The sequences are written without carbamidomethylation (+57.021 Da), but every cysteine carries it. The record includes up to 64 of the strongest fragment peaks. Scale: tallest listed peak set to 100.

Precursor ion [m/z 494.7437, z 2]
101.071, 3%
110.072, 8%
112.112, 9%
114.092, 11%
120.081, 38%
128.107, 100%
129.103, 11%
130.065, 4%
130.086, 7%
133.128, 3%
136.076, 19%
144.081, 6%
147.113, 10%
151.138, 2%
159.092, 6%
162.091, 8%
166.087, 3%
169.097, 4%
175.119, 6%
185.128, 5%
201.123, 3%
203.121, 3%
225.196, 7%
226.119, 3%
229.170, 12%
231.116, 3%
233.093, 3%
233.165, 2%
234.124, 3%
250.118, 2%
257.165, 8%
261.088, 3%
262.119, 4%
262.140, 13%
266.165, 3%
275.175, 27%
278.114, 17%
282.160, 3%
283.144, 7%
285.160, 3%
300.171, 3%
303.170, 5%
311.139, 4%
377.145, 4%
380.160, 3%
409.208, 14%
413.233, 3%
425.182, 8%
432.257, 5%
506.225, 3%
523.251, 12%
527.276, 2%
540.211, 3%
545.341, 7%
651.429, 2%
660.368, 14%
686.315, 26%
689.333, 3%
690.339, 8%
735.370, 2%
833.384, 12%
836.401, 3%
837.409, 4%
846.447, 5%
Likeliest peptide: (ac)-LFYNFDK (confidence 99%)
Chemical formula: C49H65N9O13 | Theoretical neutral mass: 987.4702 Da | Precursor error: +2.7 ppm | Matched intensity: 65% | Protein's organism: Homo sapiens | Observed mass: 987.473 Da | Stretches of unproven order: none
Identified fragments:
120.081,immonium F
128.107,a1
129.103,y1-H2O
130.086,y1-NH3
136.076,immonium Y
147.113,y1
234.124,internal NF-CO
250.118,internal YN-CO
262.119,internal NF
262.140,y2
275.175,a2
278.114,internal YN
283.144,internal FY-CO
285.160,b2-H2O
303.170,b2
311.139,internal FY
377.145,internal NFD
409.208,y3
425.182,internal FYN
506.225,y4-NH3
523.251,y4
540.211,internal YNFD
686.315,y5
833.384,y6

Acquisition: Species of origin: Homo sapiens. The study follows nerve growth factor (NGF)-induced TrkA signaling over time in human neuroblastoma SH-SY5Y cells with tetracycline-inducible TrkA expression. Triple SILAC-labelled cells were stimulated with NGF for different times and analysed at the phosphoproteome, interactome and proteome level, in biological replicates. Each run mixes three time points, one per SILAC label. Conditions of this sample: strain: SH-SY5Y; material: cells; genotype: tetracycline-inducible TrkA expression, induced; treatment: NGF, unstimulated control (SILAC mix); method: Q Exactive, triple SILAC labelling; extract: whole proteome, fractionated; silac time points: 0, 24, 48 h; fraction: F2. The protease here was trypsin. The data were collected using HCD fragmentation.